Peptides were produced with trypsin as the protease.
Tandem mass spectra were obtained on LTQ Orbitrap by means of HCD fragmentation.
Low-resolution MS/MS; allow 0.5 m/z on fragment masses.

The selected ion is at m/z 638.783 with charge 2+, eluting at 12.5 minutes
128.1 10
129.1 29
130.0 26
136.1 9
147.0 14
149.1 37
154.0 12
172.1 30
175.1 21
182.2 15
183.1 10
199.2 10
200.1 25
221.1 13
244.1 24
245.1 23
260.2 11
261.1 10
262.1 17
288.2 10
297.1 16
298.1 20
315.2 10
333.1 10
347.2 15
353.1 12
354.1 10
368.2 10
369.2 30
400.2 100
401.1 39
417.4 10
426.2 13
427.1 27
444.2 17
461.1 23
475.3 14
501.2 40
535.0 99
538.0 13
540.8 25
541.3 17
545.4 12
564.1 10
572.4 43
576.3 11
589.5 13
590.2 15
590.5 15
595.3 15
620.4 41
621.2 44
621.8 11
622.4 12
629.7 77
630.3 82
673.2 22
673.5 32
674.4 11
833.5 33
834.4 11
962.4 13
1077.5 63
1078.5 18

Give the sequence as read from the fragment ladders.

The precursor, m/z 638.783 with charge state 2+, has neutral mass 1275.551 Da.

y series, reading in from the C-terminus, initial value water plus a proton (19.018):
y1 175.1: +156.1 = R
y3 400.2: +225.1 = possibly K/Q + P (order not shown)
y4 501.2: +101.0 = T
y5 572.4: +71.2 = A
y6 673.5: +101.1 = T
y7 833.5: +160.0 = C(+57.02)
y8 962.4: +128.9 = E
y9 1077.5: +115.1 = D
From the last y ion up to MH+: 199.1 = possibly A + K/Q (order not shown)

For the b series, read from the N-terminus and start from a proton (1.007):
b2 200.1: +199.1 = possibly A + K/Q (order not shown)
b3 315.2: +115.1 = D
b4 444.2: +129.0 = E

These singly charged ions give only part of the sequence: (199.1 Da)DEC[+57.0215]TAT(225.1 Da)R.

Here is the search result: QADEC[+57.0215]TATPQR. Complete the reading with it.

199.1: QA, 199.096 by calculation
225.1: PQ, 225.111 by calculation
Peptide mass: 1275.551 Da (calculated).

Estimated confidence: 99%
Peaks accounted for:
m/z 172.1: a2
m/z 175.1: y1
m/z 182.2: b2-H2O
m/z 200.1: b2
m/z 297.1: b3-H2O
m/z 298.1: b3-NH3
m/z 315.2: b3
m/z 400.2: y3
m/z 417.4: y7++
m/z 426.2: b4-H2O
m/z 427.1: b4-NH3
m/z 444.2: b4
m/z 501.2: y4
m/z 572.4: y5
m/z 629.7: precursor-H2O++
m/z 673.5: y6
m/z 674.4: y6 isotope
m/z 833.5: y7
m/z 834.4: y7 isotope
m/z 962.4: y8
m/z 1077.5: y9
m/z 1078.5: y9 isotope